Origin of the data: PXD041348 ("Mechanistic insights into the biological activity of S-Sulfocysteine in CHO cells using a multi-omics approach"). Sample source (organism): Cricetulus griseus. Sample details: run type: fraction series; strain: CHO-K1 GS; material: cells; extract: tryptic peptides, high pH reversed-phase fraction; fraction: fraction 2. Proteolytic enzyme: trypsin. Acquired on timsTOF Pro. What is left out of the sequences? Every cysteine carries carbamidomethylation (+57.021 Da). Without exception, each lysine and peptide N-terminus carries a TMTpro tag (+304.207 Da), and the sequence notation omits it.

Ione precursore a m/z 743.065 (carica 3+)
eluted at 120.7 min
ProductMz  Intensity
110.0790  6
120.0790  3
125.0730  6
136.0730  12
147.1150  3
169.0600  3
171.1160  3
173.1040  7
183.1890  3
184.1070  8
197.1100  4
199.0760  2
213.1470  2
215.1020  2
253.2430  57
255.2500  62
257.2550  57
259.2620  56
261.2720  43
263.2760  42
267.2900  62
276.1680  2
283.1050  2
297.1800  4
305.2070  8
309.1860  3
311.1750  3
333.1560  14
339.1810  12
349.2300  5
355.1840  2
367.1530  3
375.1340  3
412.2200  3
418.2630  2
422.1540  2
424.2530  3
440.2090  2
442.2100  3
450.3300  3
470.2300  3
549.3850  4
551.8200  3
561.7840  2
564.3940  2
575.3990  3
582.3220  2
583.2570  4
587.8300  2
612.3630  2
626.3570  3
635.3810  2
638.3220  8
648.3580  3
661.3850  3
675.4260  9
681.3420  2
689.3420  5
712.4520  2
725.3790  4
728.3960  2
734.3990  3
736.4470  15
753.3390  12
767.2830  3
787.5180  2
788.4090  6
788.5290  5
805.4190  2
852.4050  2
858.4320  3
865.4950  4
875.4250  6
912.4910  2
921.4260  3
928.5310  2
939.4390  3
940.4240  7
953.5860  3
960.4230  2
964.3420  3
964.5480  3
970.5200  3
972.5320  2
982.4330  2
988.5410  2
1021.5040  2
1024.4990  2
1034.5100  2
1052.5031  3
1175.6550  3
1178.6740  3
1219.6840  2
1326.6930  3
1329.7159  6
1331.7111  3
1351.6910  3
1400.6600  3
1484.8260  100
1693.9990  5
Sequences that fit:
  ADM(+15.99)DVSLPNVEGDLK (prob. 90%)
Theoretical neutral mass: 2226.1699 Da
Explained intensity: 9%
Peak annotations: 564.3940 = y2 +LK; 736.4470 = y4 +GD; 865.4950 = y5 +E; 964.5480 = y6 +V; 1175.6550 = y8 +PN; 638.3220 = b3 +ADM(+15.99); 753.3390 = b4 +D; 852.4050 = b5 +V; 939.4390 = b6 +S; 424.2530 = y5-H2O 2+; 689.3420 = b4-CH4SO; 788.4090 = b5-CH4SO; 921.4260 = b6-H2O; 1034.5100 = b7-H2O